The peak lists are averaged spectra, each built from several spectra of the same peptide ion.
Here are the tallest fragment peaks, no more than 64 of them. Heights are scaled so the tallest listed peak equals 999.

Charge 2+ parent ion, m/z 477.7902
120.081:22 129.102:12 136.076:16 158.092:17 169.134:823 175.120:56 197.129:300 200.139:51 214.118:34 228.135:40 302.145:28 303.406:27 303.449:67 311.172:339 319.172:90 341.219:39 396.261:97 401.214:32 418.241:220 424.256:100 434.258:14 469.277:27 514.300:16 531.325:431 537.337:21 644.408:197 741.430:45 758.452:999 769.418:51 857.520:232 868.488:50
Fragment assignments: 175.12 y1 +R, 319.17 y3 +GS, 418.24 y4 +V, 531.33 y5 +I, 644.41 y6 +I, 758.45 y7 +N, 857.52 y8 +V, 197.13 b2 +PV, 311.17 b3 +N, 424.26 b4 +I, 537.34 b5 +I, 158.09 y1-17, 302.15 y3-17, 401.21 y4-17, 514.30 y5-17, 741.43 y7-17, 169.13 a2, 396.26 a4, 469.28 precursor-17(2+), 200.14 int(NI-28), 214.12 int(VN), 228.14 int(NI), 341.22 int(NII)
Candidate peptides: {"PVNIIVGSR": "99%"}
Modified residues: none
Calculated monoisotopic mass: 953.5658 Da
Explained intensity: 94%
Backbone bonds with an ion: 7 of 8

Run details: The sample analysed here came from Escherichia coli. The peptide ions were fragmented by HCD.